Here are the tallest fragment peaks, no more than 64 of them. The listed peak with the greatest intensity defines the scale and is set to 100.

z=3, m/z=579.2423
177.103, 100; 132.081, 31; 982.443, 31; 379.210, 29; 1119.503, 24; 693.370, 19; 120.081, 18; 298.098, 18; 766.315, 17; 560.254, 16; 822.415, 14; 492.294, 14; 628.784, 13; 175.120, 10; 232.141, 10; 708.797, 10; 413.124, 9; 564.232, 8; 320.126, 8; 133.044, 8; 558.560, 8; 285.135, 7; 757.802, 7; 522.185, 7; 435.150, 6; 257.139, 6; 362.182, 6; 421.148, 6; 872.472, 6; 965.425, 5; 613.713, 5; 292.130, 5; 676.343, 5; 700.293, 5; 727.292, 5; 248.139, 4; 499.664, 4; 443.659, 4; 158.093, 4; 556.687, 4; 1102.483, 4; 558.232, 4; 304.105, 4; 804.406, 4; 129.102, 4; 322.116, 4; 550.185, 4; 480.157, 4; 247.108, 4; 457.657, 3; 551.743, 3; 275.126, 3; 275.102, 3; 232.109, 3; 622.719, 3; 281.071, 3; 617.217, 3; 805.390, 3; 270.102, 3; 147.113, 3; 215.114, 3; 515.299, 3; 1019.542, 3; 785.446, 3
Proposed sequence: (cam)-FDC(cam)HHC(cam)ENSLFGR
Certainty: strong, 90%
Modified residues: carbamidomethylation on the N-terminus, carbamidomethylation on C3 and carbamidomethylation on C6
Calculated monoisotopic mass: 1734.6991 Da
Share of listed intensity explained: 75%
Backbone bonds with an ion: 11 of 12
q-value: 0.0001
Neutral mass: 1734.705 Da
Order not fixed by the main ion series: N8-S9
Assigned peaks: 177.103 a1, 982.443 y8, 379.210 y3, 1119.503 y9, 693.370 y6, 120.081 Imm-F, 298.098 internal-C(cam)H, 766.315 y12^2, 560.254 y9^2, 822.415 y7, 492.294 y4, 628.784 y10^2, 175.120 y1, 232.141 y2, 708.797 y11^2, 413.124 internal-DC(cam)H, 320.126 b2, 133.044 Imm-C(cam), 757.802 y12-NH3^2, 362.182 y3-NH3, 965.425 y8-NH3, 613.713 b9-H2O^2, 292.130 a2, 676.343 y6-NH3, 700.293 y11-NH3^2, 158.093 y1-NH3, 1102.483 y9-NH3, 804.406 y7-H2O, 550.185 internal-DC(cam)HH, 480.157 b3, 457.657 b6^2, 551.743 y9-NH3^2, 275.126 internal-HH, 622.719 b9^2, 617.217 b4, 805.390 y7-NH3, 270.102 internal-C(cam)H-CO, 215.114 y2-NH3

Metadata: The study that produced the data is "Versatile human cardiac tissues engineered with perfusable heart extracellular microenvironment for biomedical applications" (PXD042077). In terms of species, the sample is from Sus scrofa domesticus. The sample: material: decellularized heart extracellular matrix hydrogel. The protease used was trypsin. Spectra were recorded on Q Exactive HF using HCD fragmentation.